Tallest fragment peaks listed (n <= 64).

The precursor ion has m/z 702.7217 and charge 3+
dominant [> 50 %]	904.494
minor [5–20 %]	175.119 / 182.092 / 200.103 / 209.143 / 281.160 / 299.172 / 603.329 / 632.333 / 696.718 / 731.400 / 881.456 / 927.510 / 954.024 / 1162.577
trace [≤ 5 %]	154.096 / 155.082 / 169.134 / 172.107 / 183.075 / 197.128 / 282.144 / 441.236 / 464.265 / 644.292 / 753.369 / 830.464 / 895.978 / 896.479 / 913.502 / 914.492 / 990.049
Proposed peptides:
1. QAVPC[Carbamidomethyl]LRPEKPVVGTGIER, 90%
Modified residues: carbamidomethylation on C5
Precursor error: +0.8 ppm
Precursor neutral mass: 2105.143 Da
Stretches of unproven order: Q1-A2, P4-K10, G14-E18
Matched peaks: internal-VP-CO at 169.13, a2 at 172.11, y1 at 175.12, b2-H2O at 182.09, b2-NH3 at 183.08, internal-VP at 197.13, b2 at 200.10, b3-H2O at 281.16, b3-NH3 at 282.14, b3 at 299.17, y9++ at 464.27, y16+++ at 603.33, y6 at 632.33, parent-H2O+++ at 696.72, y7 at 731.40, internal-PC[Carbamidomethyl]LRPE at 753.37, y8 at 830.46, y16-NH3++ at 895.98, y16-NH3++ M+1 at 896.48, y16++ at 904.49, y9 at 927.51, y17++ at 954.02

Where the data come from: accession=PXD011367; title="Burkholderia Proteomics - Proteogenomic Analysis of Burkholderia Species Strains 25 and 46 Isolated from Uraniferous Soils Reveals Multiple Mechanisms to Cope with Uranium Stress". Taxonomy: Burkholderia sp. H5.7(2011). Conditions of this sample: strain: SRS-46; genome: SAMN08567954; material: cells; treatment: untreated (no uranium); dose: 0 µM uranium; time: 1 day; medium: 4 M medium with 0.04% yeast extract. Peptides were generated by digestion with trypsin. Spectrometer: Q Exactive.